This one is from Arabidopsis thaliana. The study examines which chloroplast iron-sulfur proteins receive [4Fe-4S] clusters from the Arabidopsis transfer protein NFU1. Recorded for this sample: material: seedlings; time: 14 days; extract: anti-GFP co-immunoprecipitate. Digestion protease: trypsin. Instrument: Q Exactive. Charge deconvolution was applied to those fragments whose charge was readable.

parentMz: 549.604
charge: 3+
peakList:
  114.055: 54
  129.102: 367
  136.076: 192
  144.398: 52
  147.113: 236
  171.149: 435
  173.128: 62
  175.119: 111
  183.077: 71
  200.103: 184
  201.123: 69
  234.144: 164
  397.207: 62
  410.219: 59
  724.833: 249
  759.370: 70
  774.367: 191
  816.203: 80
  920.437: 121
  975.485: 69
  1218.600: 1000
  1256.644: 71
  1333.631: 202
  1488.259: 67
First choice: VVDDPTSVDGTTRER
Estimated confidence: 90%
Monoisotopic mass: 1645.7907 Da
Matched intensity: 52%
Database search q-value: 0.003
Observed mass: 1645.790 Da
Fragment matches: y(1) = 175.119, y(11) = 1218.600, y(12) = 1333.631, y(13)++ = 724.833, y(14)++ = 774.367, a(2) = 171.149